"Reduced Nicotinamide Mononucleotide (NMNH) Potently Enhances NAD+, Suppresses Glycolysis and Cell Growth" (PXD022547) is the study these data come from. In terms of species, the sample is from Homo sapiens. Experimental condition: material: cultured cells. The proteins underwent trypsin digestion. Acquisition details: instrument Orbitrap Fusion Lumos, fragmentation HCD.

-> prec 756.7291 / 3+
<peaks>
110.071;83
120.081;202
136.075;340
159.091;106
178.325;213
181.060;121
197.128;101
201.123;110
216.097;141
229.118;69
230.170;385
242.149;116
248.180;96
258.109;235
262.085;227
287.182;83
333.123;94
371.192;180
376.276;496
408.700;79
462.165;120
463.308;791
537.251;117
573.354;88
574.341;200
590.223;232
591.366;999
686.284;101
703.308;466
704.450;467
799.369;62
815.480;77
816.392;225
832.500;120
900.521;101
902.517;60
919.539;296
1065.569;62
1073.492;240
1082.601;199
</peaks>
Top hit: NM(ox)AEQIIQEIYSQIQSK(tmt) (prob. 99%)
Chemical formula: C95[13C]4H163N24[15N]O33S | Calculated mass: 2267.1670 Da | Mass error: -0.7 ppm | Bond coverage: 13 of 16 | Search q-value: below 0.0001 | Taxon: Homo sapiens | Measured neutral mass: 2267.165 Da
Peak labels: 376.276 y1; 463.308 y2; 591.366 y3; 704.450 y4; 919.539 y6; 1082.601 y7; 262.085 b2; 333.123 b3; 462.165 b4; 590.223 b5; 703.308 b6; 816.392 b7; 1073.492 b9; 573.354 y3-H2O; 574.341 y3-NH3; 287.182 y3-H2O++; 815.480 y5-NH3; 902.517 y6-NH3; 1065.569 y7-NH3; 686.284 b6-NH3; 799.369 b7-NH3; 216.097 internal SQ; 242.149 internal QI; 258.109 internal EQ; 371.192 internal EQI; 136.075 Y immonium; 230.170 intact tag